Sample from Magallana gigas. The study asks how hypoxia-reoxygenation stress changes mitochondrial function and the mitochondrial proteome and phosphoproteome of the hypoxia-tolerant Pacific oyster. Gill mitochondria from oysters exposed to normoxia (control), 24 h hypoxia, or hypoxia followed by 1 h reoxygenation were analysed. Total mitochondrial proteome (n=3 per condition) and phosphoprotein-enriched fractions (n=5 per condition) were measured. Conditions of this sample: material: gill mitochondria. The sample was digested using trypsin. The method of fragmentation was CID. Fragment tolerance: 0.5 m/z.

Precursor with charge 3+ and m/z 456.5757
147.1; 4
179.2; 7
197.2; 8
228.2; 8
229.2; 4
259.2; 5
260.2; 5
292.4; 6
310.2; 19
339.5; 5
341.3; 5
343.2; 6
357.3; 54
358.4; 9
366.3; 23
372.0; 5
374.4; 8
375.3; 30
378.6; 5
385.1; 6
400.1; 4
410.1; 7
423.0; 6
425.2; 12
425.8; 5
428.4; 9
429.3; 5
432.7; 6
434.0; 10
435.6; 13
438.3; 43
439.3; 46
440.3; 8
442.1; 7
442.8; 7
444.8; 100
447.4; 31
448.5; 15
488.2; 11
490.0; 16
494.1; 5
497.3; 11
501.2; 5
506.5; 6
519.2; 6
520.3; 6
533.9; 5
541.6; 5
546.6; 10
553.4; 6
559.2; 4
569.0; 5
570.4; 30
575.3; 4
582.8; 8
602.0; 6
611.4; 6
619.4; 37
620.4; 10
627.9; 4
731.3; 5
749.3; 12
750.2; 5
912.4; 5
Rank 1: EFIETEYVPIK (near certain, 99%)
Modified residues: none; Molecular formula: C65H98N12O20; Monoisotopic mass: 1366.7020 Da; Bonds covered: 7 of 10; Protein: NADH dehydrogenase [ubiquinone] 1 alpha subcomplex subunit 2 (A0A8W8LC85); Observed mass: 1366.705 Da; Order taken from the database: E1-F2, T5-E6, P9-I10
Annotated peaks:
- y3, 357.3
- y4-NH3, 439.3
- y4-H2O, 438.3
- y5, 619.4
- y5++, 310.2
- y8++, 490.0
- y7++, 425.2
- b6, 749.3
- b8-H2O++, 497.3
- y9++, 546.6
- y3 iso1, 358.4
- y4-NH3 iso1, 440.3
- b4, 519.2
- b2-H2O, 259.2
- b6 iso1, 750.2
- b7, 912.4
- y1, 147.1